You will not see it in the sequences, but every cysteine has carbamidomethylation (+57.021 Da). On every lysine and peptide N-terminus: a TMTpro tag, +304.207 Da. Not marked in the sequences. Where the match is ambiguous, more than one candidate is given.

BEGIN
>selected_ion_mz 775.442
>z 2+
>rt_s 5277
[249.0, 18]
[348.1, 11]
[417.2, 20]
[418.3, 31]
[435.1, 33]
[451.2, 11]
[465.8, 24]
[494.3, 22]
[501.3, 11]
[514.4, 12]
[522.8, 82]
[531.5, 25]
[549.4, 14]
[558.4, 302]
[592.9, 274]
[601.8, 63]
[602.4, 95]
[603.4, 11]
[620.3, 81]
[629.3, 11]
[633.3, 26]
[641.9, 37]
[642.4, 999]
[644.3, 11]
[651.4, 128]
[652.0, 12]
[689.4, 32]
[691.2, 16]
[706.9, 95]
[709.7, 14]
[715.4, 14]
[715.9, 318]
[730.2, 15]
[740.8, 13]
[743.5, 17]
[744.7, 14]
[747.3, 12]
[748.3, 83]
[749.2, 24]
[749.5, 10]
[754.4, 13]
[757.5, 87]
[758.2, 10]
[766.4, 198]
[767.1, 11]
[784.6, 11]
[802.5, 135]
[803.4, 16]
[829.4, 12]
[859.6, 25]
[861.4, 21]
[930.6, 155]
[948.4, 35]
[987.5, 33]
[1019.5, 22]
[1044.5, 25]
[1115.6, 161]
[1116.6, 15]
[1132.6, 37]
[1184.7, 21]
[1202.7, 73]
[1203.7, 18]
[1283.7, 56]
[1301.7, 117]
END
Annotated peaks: y2 +ET (249.0), y3 +V (348.1), y4 +S (435.1), y7 +GGA (620.3), y9 +GA (748.3), y10 +L (861.4), y11 +S (948.4), y12 +A (1019.5), y13 +L (1132.6), b1 +L (418.3), b2 +L (531.5), b3 +A (602.4), b4 +S (689.4), b5 +L (802.5), b6 +G (859.6), b7 +A (930.6), b8 +G (987.5), b9 +G (1044.5), b10 +A (1115.6), b11 +S (1202.7), b12 +V (1301.7), y4-H2O (417.2), b11-H2O (1184.7), b12-H2O (1283.7), parent-H2O²⁺ (766.4), b3 iso1 (603.4), y9 iso1 (749.2), b5 iso1 (803.4), b10 iso1 (1116.6), b11 iso1 (1203.7)
Peptide: LLASLGAGGASVET, probability 99%
Modified residues: only the fixed ones
Bond coverage: 12 of 13
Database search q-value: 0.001
Termini: one end was not made by the enzyme

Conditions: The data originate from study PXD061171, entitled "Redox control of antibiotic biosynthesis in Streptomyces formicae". Organism: Streptomyces formicae. Experimental condition: material: whole-cell biomass; medium: SFM agar; time: 5 days growth. The digest was prepared with trypsin. Acquisition: CID on Orbitrap Eclipse. Fragments were measured at unit resolution, so match them within 0.5 m/z.